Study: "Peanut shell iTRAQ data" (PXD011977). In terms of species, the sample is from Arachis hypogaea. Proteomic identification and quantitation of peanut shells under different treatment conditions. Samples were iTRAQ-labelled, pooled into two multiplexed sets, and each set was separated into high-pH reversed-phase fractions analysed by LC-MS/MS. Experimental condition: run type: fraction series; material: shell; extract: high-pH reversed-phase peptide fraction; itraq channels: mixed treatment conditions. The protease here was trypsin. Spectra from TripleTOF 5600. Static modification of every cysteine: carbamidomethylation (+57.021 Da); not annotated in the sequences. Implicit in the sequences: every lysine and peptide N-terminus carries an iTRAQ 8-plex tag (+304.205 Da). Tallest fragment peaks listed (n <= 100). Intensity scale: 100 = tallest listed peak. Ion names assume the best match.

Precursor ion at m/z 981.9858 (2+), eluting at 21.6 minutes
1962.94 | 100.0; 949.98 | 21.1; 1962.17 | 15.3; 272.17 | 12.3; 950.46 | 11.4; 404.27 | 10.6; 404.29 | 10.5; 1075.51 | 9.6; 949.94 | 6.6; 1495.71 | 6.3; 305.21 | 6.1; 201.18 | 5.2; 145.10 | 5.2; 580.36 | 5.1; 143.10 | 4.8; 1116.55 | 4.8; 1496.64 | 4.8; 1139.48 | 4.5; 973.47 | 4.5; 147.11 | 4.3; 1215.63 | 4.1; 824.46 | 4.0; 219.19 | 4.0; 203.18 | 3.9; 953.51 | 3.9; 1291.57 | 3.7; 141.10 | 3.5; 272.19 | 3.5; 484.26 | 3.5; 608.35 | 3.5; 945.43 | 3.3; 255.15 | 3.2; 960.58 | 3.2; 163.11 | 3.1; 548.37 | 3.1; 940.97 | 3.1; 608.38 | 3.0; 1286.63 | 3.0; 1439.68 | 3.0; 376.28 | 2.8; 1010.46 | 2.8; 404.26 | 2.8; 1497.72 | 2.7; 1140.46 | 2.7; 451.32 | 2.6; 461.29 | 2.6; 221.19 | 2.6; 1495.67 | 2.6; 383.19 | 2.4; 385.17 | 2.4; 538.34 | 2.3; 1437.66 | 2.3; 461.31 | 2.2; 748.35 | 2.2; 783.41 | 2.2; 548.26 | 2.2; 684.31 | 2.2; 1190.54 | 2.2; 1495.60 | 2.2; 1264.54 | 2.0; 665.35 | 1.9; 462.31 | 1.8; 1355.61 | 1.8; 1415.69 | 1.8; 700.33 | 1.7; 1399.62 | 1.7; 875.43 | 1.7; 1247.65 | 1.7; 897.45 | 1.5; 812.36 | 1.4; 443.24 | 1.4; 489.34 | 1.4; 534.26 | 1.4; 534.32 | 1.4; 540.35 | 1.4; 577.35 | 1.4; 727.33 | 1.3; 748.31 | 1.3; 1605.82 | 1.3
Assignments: {"272.17": "y2", "548.26": "y4", "1010.46": "y8", "1116.55": "b7", "1215.63": "b8", "1286.63": "b9", "1415.69": "b10", "255.15": "y2-NH3", "484.26": "y4-CH4SO", "1075.51": "y9-CH4SO", "1190.54": "y10-CH4SO", "1495.67": "y13-CH4SO", "580.36": "a3", "949.98": "precursor-CH4SO^2+", "973.47": "precursor-NH3^2+", "1962.94": "precursor", "305.21": "cleaved tag"}
Peptide: VGFTDEYVAEM(ox)EPR [very likely, 90%]
Formula: C79[13C]7H131N20[15N]O29S; Intensity explained: 47%; Measured neutral mass: 1961.957 Da; Residues the ladder does not order: V1-E6, M11-E12, P13-R14